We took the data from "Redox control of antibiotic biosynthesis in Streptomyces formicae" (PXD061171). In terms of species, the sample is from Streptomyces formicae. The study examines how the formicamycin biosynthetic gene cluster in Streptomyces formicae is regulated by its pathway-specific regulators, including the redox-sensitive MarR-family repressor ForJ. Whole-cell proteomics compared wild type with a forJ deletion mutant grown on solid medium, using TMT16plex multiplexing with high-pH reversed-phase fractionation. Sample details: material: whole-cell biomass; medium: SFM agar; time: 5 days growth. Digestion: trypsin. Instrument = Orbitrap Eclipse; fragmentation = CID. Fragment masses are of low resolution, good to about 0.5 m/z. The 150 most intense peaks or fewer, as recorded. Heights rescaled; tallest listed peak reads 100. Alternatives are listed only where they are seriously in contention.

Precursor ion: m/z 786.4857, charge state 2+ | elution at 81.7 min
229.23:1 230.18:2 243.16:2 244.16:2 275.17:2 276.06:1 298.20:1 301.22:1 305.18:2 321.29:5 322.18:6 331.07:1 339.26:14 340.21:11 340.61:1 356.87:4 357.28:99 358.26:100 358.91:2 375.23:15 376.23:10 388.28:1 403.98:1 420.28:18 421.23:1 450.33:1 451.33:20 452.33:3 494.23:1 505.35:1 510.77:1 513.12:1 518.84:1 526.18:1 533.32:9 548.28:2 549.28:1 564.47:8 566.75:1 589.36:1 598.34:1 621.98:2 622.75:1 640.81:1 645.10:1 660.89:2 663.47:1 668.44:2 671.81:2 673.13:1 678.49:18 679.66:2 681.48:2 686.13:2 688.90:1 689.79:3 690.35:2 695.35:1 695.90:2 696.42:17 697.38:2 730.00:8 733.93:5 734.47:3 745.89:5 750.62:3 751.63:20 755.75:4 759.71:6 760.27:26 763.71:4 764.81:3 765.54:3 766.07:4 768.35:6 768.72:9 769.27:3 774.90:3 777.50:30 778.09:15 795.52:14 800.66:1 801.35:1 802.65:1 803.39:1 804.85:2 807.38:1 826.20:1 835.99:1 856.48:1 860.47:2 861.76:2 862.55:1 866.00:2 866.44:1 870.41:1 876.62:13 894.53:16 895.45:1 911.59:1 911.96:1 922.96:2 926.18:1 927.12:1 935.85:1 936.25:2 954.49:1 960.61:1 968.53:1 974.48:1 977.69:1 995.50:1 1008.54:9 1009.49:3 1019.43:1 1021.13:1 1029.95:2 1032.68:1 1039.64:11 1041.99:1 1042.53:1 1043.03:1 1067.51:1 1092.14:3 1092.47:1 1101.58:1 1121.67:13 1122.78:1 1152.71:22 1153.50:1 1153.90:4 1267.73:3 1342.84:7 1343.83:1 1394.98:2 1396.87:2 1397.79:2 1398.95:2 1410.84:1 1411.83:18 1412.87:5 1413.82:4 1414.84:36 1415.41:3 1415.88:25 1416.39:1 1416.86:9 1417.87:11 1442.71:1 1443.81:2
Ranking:
  [TMTpro]-DLYVVNLK[TMTpro] (confidence 0.99)
PTMs: a TMTpro tag on the N-terminus and a TMTpro tag on K8; Calculated monoisotopic mass: 1570.9580 Da; Intensity explained: 23%; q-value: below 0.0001; Organism: Streptomyces formicae; Residues whose order the peaks leave open: none
Peak identities: 420.28 b1, 421.23 b1 M+1, 451.33 y1, 452.33 y1 M+1, 533.32 b2, 564.47 y2, 678.49 y3, 679.66 y3 M+1, 696.42 b3, 697.38 b3 M+1, 795.52 b4, 876.62 y5, 894.53 b5, 895.45 b5 M+1, 1008.54 b6, 1009.49 b6 M+1, 1039.64 y6, 1121.67 b7, 1122.78 b7 M+1, 1152.71 y7